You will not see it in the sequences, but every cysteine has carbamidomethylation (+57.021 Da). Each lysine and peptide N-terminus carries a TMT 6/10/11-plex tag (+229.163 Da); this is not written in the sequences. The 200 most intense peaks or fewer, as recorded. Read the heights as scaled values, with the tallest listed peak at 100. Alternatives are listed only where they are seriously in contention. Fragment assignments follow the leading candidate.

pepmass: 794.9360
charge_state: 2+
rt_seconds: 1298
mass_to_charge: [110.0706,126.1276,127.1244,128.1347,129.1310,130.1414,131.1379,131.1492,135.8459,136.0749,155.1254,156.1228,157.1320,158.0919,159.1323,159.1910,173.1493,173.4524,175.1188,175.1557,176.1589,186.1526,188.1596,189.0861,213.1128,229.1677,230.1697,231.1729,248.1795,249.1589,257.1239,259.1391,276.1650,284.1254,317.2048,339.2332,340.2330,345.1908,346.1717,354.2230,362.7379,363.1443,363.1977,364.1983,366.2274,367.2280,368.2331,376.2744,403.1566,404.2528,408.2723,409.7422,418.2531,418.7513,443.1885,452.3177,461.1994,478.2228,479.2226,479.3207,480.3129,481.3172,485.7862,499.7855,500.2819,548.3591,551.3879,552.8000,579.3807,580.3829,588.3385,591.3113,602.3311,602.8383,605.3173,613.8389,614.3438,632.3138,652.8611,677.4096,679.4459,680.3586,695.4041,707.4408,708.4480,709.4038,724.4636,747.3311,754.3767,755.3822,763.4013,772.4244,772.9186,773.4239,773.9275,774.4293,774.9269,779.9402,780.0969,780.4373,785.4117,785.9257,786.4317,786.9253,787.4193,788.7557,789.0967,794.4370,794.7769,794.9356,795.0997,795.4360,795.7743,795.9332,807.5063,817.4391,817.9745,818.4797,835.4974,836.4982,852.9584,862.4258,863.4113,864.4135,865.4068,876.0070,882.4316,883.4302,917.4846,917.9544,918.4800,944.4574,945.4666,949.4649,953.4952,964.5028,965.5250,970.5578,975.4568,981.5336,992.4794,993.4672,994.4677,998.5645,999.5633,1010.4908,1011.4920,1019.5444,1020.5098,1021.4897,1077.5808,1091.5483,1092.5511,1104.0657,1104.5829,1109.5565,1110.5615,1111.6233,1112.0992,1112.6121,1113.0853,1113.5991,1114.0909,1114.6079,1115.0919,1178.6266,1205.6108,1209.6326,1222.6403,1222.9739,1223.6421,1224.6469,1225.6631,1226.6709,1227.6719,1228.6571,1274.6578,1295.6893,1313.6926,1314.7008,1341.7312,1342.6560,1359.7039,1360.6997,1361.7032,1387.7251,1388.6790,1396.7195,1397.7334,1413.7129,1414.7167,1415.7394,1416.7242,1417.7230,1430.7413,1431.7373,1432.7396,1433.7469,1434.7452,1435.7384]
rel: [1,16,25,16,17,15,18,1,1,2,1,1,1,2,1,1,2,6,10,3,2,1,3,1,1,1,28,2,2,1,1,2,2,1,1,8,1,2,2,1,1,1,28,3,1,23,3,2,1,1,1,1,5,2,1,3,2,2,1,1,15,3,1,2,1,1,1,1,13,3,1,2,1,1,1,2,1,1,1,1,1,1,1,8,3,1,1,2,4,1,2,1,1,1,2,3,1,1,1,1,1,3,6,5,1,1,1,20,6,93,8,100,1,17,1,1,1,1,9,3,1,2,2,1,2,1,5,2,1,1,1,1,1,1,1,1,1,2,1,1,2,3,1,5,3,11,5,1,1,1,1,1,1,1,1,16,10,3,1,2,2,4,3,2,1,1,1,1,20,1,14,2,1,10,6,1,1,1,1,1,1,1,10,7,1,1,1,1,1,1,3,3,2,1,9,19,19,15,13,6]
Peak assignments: 175.1188 y1 +R, 276.1650 y2 +T, 363.1977 y3 +S, 478.2228 y4 +D, 591.3113 y5 +L, 754.3767 y6 +Y, 882.4316 y7 +Q, 1010.4908 y8 +Q, 1109.5565 y9 +V, 1222.6403 y10 +L, 367.2280 b1 +H, 480.3129 b2 +L, 579.3807 b3 +V, 707.4408 b4 +Q, 835.4974 b5 +Q, 418.2531 b5(2+), 998.5645 b6 +Y, 499.7855 b6(2+), 1226.6709 b8 +LD, 613.8389 b8(2+), 1313.6926 b9 +S, 158.0919 y1-NH3, 259.1391 y2-NH3, 345.1908 y3-H2O, 346.1717 y3-NH3, 461.1994 y4-NH3, 865.4068 y7-NH3, 992.4794 y8-H2O, 993.4672 y8-NH3, 1091.5483 y9-H2O, 1205.6108 y10-NH3, 409.7422 b5-NH3(2+), 981.5336 b6-NH3, 1295.6893 b9-H2O, 1397.7334 b10-NH3, 339.2332 a1, 452.3177 a2, 551.3879 a3, 679.4459 a4, 807.5063 a5, 785.9257 p-H2O(2+), 794.9356 p(2+), 189.0861 internal-ST, 257.1239 internal-QQ, 110.0706 imm. H, 136.0749 imm. Y, 230.1697 tag ion, 126.1276 tag reporter, 127.1244 tag reporter, 128.1347 tag reporter, 129.1310 tag reporter, 130.1414 tag reporter, 131.1379 tag reporter, 131.1492 tag reporter, 231.1729 tag ion+i, 340.2330 a1+i, 364.1983 y3+i, 368.2331 b1+i, 418.7513 b5(2+)+i, 479.2226 y4+i, 481.3172 b2+i, 580.3829 b3+i, 614.3438 b8(2+)+i, 708.4480 b4+i, 755.3822 y6+i, 795.4360 p(2+)+i, 795.9332 p(2+)+2i, 836.4982 b5+i, 883.4302 y7+i, 994.4677 y8-NH3+i, 999.5633 b6+i, 1011.4920 y8+i, 1092.5511 y9-H2O+i, 1110.5615 y9+i, 1223.6421 y10+i, 1224.6469 y10+2i, 1227.6719 b8+i, 1314.7008 b9+i
Best candidate: HLVQQYLDSTR 0.99
Mass error: +0.2 ppm
Bonds covered: 10 of 10
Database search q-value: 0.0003
Source protein: NADH dehydrogenase [ubiquinone] 1 beta subcomplex subunit 10-B (At3g18410, Q94C12)
Precursor neutral mass: 1587.857 Da

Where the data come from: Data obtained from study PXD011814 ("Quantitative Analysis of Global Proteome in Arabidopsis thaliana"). Source species: Arabidopsis thaliana. Experimental condition: material: seedling. Digestion of the proteins employed trypsin. Fragment spectra were generated by HCD and measured on Q Exactive.